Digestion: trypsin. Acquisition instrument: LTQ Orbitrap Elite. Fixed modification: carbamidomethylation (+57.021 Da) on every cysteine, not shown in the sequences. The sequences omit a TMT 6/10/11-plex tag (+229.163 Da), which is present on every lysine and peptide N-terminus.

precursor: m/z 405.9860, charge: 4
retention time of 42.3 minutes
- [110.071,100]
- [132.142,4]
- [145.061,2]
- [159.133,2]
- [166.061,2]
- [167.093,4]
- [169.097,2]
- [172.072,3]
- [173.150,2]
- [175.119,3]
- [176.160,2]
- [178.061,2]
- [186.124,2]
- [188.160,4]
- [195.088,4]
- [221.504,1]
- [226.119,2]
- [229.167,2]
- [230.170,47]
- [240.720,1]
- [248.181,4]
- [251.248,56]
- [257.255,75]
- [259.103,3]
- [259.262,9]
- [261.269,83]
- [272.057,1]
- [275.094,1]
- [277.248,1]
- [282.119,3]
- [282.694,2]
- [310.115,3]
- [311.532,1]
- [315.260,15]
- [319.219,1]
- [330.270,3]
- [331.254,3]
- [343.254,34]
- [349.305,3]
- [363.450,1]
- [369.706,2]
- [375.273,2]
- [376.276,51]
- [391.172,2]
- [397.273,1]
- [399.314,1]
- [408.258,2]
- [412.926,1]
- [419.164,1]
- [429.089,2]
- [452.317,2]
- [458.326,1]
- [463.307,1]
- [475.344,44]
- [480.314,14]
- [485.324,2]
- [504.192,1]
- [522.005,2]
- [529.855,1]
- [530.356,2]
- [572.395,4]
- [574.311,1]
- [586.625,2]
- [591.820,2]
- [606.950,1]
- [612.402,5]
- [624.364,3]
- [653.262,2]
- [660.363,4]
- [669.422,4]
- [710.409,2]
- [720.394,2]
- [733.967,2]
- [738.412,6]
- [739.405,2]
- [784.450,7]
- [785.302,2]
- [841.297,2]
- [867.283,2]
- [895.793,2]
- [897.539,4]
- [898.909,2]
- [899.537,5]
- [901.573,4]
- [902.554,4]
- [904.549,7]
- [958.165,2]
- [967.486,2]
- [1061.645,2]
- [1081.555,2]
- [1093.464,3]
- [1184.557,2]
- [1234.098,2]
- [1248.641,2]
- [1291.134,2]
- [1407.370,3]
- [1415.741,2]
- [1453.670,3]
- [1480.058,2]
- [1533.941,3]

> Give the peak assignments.
imm(H) at 110.07, intact tag at 230.17, int SGN at 259.10, int HSG at 282.12, int DGH at 310.12, a1 at 315.26, b1 at 343.25, b5(2+) at 369.71, y1 at 376.28, a2 at 452.32, y2 at 475.34, b2 at 480.31, y3 at 612.40, b4 at 624.36, y4 at 669.42, a5 at 710.41, b5-H2O at 720.39, b5 at 738.41, y5 at 784.45

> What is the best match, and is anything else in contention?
{"LHSGNVDGHVK": "99%"}

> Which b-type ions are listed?
b1, b2, b4 and b5.

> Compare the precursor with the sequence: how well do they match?
Since the calculated m/z is 405.9860, the error works out to 0.0 ppm.

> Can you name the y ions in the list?
y1, y2, y3, y4 and y5.